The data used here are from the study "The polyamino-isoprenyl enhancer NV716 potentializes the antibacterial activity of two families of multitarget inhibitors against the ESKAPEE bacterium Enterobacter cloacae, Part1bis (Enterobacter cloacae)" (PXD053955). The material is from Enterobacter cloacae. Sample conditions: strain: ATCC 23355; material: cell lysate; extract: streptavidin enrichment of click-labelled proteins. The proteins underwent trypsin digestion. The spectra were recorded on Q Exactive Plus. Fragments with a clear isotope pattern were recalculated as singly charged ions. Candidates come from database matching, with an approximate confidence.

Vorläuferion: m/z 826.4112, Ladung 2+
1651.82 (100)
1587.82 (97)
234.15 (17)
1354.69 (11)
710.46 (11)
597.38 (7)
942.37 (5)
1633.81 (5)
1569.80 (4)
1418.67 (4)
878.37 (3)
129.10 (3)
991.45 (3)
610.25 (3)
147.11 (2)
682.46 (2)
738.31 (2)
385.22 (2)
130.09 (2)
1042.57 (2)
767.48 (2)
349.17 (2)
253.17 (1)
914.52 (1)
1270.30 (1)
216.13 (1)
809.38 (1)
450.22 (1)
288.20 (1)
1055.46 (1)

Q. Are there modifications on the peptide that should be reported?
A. Yes, the peptide is modified: oxidation on M8 and carbamidomethylation on C11.

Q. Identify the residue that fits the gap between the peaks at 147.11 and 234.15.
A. The peaks are 87.04 apart, matching serine (S) with residue mass 87.03.

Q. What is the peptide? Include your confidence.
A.
1. LRDIVIGM(+15.99)GAC(+57.02)TDSK | near certain, 99%

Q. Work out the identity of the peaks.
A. precursor (1651.82); y2 (234.15); b13-CH4SO (1354.69); b6 (710.46); b5 (597.38); y9 (942.37); b13 (1418.67); y9-CH4SO (878.37); y1-H2O (129.10); y10-CH4SO (991.45); y5 (610.25); y1 (147.11); a6 (682.46); y7 (738.31); b3 (385.22); y1-NH3 (130.09); b10 (1042.57); b7 (767.48); y3 (349.17); b2-NH3 (253.17); b8 (914.52); y2-H2O (216.13); y4 (450.22); y10 (1055.46)